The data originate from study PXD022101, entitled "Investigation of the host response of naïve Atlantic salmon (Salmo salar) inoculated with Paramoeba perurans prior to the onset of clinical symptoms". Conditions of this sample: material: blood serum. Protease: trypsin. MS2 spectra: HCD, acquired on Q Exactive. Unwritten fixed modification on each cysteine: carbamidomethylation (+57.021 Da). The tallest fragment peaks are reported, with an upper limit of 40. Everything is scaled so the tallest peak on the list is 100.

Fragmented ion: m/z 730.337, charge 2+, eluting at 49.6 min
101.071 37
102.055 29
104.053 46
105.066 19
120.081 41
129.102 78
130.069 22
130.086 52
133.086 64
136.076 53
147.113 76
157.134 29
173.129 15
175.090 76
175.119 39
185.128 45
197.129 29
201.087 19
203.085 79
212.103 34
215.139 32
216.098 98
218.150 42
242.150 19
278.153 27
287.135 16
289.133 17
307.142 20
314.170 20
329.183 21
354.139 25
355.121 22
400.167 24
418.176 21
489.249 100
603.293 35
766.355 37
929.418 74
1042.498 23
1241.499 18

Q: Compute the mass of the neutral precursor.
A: The m/z less the proton mass (1.00728), all multiplied by 2, is 1458.659 Da.

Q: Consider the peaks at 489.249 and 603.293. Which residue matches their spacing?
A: The difference is 114.044, which corresponds to asparagine (N), residue mass 114.043.

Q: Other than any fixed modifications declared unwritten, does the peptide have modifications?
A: None to report.

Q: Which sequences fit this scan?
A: MASQIYYNPNMK [very high]

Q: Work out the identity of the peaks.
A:
  147.113 y_1
  278.153 y_2
  489.249 y_4
  603.293 y_5
  766.355 y_6
  929.418 y_7
  1042.498 y_8
  203.085 b_2
  418.176 b_4
  129.102 y_1-H2O
  130.086 y_1-NH3
  400.167 b_4-H2O
  175.090 a_2
  212.103 int NP
  216.098 int SQ
  242.150 int QI
  287.135 int ASQ
  329.183 int SQI
  101.071 imm(Q)
  104.053 imm(M)
  136.076 imm(Y)

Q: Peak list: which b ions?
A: b2 and b4.